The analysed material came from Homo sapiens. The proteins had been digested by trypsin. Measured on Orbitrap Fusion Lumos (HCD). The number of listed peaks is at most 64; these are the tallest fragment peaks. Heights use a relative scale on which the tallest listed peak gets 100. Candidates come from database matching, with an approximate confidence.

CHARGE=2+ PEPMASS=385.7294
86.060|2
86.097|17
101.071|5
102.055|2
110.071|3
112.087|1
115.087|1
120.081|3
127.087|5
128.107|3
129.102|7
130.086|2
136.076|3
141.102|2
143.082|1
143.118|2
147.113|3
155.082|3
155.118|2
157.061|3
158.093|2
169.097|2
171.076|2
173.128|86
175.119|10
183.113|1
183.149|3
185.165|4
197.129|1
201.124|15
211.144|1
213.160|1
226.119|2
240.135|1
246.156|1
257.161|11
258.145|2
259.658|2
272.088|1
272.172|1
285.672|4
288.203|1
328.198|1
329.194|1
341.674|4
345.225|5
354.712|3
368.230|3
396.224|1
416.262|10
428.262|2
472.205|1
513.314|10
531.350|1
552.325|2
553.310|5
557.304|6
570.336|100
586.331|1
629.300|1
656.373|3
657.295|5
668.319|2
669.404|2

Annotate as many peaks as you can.
175.119: y1+ +R | 288.203: y2+ +I | 345.225: y3+ +G | 416.262: y4+ +A | 513.314: y5+ +P | 257.161: y5++ | 570.336: y6+ +G | 285.672: y6++ | 669.404: y7+ +V | 201.124: b2+ +TV | 258.145: b3+ +G | 158.093: y1-NH3+ | 328.198: y3-NH3+ | 553.310: y6-NH3+ | 183.113: b2-H2O+ | 240.135: b3-H2O+ | 173.128: a2+ | 127.087: internal-GP-CO | 141.102: internal-PA-CO | 155.082: internal-GP | 169.097: internal-PA | 226.119: internal-GPA | 86.097: immonium L/I | 112.087: immonium R-NH3

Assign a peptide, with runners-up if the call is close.
TVGPAGIR, high, 99%

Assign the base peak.
At m/z 570.336 the ion is y6+, which denotes the last 6 residues (GPAGIR), charge 1+.

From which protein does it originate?
Collagen alpha-2(I) chain (COL1A2, P08123), residues 1073 to 1080.

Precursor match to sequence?
The calculated m/z comes out at 385.7296, for an error of -0.5 ppm.

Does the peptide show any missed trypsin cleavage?
None.